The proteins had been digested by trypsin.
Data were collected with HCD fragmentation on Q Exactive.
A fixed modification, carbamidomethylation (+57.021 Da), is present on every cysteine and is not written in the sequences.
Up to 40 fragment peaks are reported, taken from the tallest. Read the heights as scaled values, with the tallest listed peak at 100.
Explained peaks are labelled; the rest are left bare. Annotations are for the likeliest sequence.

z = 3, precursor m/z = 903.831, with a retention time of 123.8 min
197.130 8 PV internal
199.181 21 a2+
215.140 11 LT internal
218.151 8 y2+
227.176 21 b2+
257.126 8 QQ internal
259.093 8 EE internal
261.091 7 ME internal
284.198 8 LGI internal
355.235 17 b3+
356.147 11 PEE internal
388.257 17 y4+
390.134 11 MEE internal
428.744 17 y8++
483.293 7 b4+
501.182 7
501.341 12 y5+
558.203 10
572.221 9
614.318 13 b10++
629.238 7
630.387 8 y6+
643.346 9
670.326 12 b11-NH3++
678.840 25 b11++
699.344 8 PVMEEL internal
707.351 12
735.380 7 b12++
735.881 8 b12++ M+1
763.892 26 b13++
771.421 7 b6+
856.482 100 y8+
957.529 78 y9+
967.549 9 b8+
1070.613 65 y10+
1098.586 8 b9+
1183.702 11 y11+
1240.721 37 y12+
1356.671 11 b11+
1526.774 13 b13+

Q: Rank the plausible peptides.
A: ILQQCKPVMEELGILTPEELGLAK (99%)

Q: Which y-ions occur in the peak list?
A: y2, y4, y5, y6, y8, y9, y10, y11 and y12.

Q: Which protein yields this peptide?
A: Cytochrome c oxidase subunit 5A, mitochondrial (NEMVEDRAFT_v1g175253, A7SX99), residues 87 to 110.

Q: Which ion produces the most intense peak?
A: Peak m/z 856.482 -> y8+: the last 8 residues (PEELGLAK), charge 1+.